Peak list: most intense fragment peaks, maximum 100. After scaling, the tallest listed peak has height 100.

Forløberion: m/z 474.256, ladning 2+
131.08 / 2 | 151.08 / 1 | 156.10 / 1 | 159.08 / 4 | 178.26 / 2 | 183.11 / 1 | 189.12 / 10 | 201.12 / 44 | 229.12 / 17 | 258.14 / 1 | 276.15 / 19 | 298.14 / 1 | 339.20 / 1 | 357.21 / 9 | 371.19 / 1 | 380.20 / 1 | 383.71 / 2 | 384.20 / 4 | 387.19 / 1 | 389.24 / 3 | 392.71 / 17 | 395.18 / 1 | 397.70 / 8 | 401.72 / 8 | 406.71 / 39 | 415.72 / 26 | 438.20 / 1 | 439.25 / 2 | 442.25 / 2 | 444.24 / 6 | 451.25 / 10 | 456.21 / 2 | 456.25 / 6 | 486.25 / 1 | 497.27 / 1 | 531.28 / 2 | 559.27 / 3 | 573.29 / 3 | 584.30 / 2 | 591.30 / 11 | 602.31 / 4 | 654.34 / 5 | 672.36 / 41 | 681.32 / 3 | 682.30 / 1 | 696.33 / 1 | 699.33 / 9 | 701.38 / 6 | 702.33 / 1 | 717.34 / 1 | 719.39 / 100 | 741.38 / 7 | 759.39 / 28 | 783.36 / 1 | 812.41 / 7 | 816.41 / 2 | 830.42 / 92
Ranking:
1. DIKDSISAV (prob. 95%)
Bond coverage: 6 of 8 | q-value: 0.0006 | Protein match: Microtubule-associated protein 1B (MAP1B, P46821) | Precursor neutral mass: 946.497 Da | Residues the ladder does not order: D1-I2, D4-S5
Peak annotations: 131.08 int(SA-CO) | 159.08 int(SA) | 189.12 y2 | 201.12 a2 | 229.12 b2 | 258.14 y3-H2O | 276.15 y3 | 339.20 b3-H2O | 357.21 b3 | 371.19 b7-H2O++ | 380.20 b7++ | 389.24 y4 | 406.71 b8-H2O++ | 415.72 b8++ | 444.24 int(IKDS) | 531.28 a5 | 559.27 b5 | 573.29 y6-H2O | 591.30 y6 | 654.34 b6-H2O | 672.36 b6 | 701.38 y7-H2O | 719.39 y7 | 741.38 b7-H2O | 759.39 b7 | 812.41 b8-H2O | 830.42 b8

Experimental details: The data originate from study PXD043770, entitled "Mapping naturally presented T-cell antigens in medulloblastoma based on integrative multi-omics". Species sampled: Homo sapiens. Was there a digestion step? No, the peptides were measured without protease treatment. The spectra come from Orbitrap Fusion Lumos, and fragmentation was by CID.